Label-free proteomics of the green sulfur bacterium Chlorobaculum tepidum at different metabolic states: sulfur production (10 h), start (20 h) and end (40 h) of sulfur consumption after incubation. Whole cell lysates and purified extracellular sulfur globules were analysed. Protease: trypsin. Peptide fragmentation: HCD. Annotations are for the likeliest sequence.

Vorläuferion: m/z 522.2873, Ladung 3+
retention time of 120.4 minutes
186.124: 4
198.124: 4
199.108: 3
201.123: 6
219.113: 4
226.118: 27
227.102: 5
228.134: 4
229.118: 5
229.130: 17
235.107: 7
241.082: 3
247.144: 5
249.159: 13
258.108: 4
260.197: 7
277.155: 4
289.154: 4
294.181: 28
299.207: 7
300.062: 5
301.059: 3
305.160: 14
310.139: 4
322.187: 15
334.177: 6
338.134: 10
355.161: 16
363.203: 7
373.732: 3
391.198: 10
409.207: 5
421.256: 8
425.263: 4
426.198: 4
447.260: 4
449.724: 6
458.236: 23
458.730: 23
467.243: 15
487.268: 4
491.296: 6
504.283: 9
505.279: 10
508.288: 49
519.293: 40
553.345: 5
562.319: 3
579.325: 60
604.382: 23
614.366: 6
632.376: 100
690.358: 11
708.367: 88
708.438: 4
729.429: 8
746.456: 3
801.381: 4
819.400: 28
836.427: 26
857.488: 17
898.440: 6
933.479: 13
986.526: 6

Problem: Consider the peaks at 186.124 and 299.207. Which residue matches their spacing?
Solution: Spacing 113.083 -> leucine or isoleucine (L/I), residue mass 113.084.

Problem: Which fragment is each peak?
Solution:
m/z 186.124: b2
m/z 198.124: int(PQ-CO)
m/z 226.118: int(PQ)
m/z 228.134: int(GIG)
m/z 247.144: int(VF)
m/z 249.159: int(YL-CO)
m/z 258.108: int(QE)
m/z 277.155: int(YL)
m/z 299.207: b3
m/z 305.160: y2-NH3
m/z 322.187: y2
m/z 334.177: int(IGY)
m/z 355.161: int(PQE)
m/z 391.198: int(GIGY)
m/z 421.256: y3
m/z 426.198: int(PQEA)
m/z 447.260: int(IGYL)
m/z 458.236: y8-H2O²⁺
m/z 458.730: y8-NH3²⁺
m/z 467.243: y8²⁺
m/z 491.296: a5
m/z 508.288: y4
m/z 519.293: b5
m/z 579.325: y5
m/z 604.382: a6
m/z 614.366: b6-H2O
m/z 632.376: b6
m/z 708.367: y6
m/z 729.429: b7
m/z 819.400: y7-NH3
m/z 836.427: y7
m/z 857.488: b8
m/z 933.479: y8
m/z 986.526: b9

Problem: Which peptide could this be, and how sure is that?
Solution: KGIGYLPQEASVFR [high]

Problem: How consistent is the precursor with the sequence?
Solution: Against the calculated m/z of 522.2876, the error is -0.5 ppm.

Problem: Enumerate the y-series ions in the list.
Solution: y2, y3, y4, y5, y6, y7 and y8.

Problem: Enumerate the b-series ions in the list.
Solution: b2, b3, b5, b6, b7, b8 and b9.